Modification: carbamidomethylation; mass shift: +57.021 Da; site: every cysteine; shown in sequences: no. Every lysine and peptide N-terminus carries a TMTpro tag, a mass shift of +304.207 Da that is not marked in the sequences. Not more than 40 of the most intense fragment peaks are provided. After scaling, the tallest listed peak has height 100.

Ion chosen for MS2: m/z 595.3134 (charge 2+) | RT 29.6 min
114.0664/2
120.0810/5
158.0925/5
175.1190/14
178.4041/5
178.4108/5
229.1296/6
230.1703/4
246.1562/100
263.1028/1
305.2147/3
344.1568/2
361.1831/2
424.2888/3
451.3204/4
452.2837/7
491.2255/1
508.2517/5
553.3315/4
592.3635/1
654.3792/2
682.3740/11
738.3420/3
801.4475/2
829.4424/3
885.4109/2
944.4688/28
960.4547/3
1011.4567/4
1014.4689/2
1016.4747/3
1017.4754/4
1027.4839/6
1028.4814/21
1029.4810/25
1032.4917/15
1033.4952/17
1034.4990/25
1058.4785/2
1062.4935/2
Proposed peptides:
1. FTEFDAR (99%)
Molecular formula: C48[13C]7H81N11[15N]2O16 | Intensity explained: 58% | Backbone bonds with an ion: 6 of 6 | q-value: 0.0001
Annotation: 246.1562 = y2 | 944.4688 = b5 | 175.1190 = y1 | 682.3740 = b3 | 452.2837 = b1 | 229.1296 = y2-17 | 508.2517 = y4 | 120.0810 = F immonium | 158.0925 = y1-17 | 553.3315 = b2 | 829.4424 = b4 | 305.2147 = intact tag | 738.3420 = y6 | 424.2888 = a1 | 344.1568 = y3-17 | 654.3792 = a3 | 361.1831 = y3 | 801.4475 = a4 | 263.1028 = FD internal | 491.2255 = y4-17

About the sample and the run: The sample comes from Homo sapiens. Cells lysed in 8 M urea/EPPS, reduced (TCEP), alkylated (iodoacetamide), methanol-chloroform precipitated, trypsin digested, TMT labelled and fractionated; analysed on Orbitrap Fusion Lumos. The peptides result from digestion with trypsin. Measured on Orbitrap Fusion Lumos (HCD).